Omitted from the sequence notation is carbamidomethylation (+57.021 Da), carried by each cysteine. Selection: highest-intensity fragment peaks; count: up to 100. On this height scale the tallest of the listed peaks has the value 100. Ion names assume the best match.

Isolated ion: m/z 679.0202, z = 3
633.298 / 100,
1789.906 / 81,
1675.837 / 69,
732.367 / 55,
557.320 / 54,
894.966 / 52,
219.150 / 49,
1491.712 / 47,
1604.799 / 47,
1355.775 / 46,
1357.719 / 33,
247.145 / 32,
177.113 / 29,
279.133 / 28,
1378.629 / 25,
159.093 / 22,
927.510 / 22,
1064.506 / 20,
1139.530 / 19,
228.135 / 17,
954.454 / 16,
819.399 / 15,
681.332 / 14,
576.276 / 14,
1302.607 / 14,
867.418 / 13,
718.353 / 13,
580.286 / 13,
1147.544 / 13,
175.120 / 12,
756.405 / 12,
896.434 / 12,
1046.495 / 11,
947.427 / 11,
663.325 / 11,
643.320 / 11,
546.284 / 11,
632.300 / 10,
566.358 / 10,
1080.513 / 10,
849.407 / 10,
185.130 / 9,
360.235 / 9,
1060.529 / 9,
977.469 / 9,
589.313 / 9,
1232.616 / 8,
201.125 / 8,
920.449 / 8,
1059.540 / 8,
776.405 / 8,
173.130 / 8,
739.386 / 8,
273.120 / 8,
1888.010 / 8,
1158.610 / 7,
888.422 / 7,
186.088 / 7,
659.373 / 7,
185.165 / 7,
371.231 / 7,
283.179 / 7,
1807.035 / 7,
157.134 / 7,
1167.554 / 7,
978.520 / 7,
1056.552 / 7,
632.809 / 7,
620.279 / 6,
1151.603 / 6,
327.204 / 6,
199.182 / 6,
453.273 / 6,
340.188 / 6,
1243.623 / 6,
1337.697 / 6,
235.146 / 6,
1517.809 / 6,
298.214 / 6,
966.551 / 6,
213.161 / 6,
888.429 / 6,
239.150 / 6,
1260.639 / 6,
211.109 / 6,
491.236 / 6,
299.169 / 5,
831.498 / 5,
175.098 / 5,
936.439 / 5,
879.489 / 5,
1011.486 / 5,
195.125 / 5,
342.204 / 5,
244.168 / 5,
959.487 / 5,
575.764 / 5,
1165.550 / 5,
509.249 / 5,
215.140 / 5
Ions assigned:
| m/z | ion |
|---|---|
| 175.120 | y(1) +R |
| 557.320 | y(4) +PRE |
| 888.422 | y(7) +SED |
| 575.764 | y(9)^2 +FD |
| 632.300 | y(10)^2 +L |
| 1378.629 | y(11) +D |
| 1491.712 | y(12) +L |
| 1604.799 | y(13) +L |
| 1675.837 | y(14) +A |
| 894.966 | y(15)^2 +L |
| 1888.010 | y(16) +V |
| 247.145 | b(2) +FV |
| 360.235 | b(3) +L |
| 219.150 | a(2) |
| 298.214 | internal-LAL |
| 342.204 | internal-LLD |
Call: FVLALLDLFDSEDPRER
Estimated confidence: very strong, 99%
Alternatives: n/a
Monoisotopic mass: 2034.0422 Da
Precursor mass error: -1.7 ppm
Bond coverage: 11 of 16
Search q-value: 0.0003
Protein match: Serine/threonine-protein phosphatase 2A 56 kDa regulatory subunit delta isoform (PPP2R5D, Q14738)
Protein's organism: Homo sapiens
Neutral mass: 2034.039 Da
Order not fixed by the main ion series: F9-D10, S11-D13, P14-E16

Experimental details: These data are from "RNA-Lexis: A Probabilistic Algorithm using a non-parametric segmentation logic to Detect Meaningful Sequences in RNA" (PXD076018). organism=Homo sapiens. The peptides come from proteins digested with trypsin. Analysis was carried out on Orbitrap Exploris 480. Multiply charged fragments may be listed at their singly charged m/z, since the data were charge-deconvoluted.